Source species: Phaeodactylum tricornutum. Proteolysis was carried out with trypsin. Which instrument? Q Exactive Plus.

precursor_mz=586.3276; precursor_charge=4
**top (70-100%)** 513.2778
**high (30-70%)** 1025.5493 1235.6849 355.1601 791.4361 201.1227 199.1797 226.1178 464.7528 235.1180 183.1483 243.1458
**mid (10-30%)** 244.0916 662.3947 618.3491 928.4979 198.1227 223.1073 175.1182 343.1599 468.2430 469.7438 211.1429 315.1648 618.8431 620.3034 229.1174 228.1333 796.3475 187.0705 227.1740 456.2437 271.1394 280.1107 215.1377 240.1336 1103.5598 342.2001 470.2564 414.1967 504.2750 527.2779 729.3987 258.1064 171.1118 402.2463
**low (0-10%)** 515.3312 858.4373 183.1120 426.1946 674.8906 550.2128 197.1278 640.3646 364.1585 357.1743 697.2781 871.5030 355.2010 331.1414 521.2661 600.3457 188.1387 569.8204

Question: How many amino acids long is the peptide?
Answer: Length: 21 residues.

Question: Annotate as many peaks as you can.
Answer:
m/z 175.1182: y1
m/z 402.2463: y3
m/z 515.3312: y4
m/z 662.3947: y5
m/z 791.4361: y6
m/z 928.4979: y7
m/z 464.7528: y7++
m/z 1025.5493: y8
m/z 513.2778: y8++
m/z 569.8204: y9++
m/z 1235.6849: y10
m/z 618.3491: y10++
m/z 674.8906: y11++
m/z 227.1740: b2
m/z 342.2001: b3
m/z 470.2564: b5
m/z 640.3646: b7
m/z 456.2437: y7-NH3++
m/z 504.2750: y8-H2O++
m/z 199.1797: a2
m/z 171.1118: internal VA
m/z 183.1483: internal IP-CO
m/z 187.0705: internal DA
m/z 198.1227: internal PQ-CO
m/z 201.1227: internal LD-CO
m/z 211.1429: internal IP
m/z 226.1178: internal PQ
m/z 228.1333: internal IN
m/z 229.1174: internal LD
m/z 235.1180: internal PH
m/z 244.0916: internal DAG
m/z 258.1064: internal QE
m/z 343.1599: internal DAGV
m/z 355.1601: internal PQE
m/z 357.1743: internal LDAG
m/z 364.1585: internal PHE
m/z 426.1946: internal APQE
m/z 468.2430: internal PQEI

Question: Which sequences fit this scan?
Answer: LLDAGVAPQEIPLPHEFLINR
How sure: 0.99

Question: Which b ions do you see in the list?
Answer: b2, b3, b5 and b7.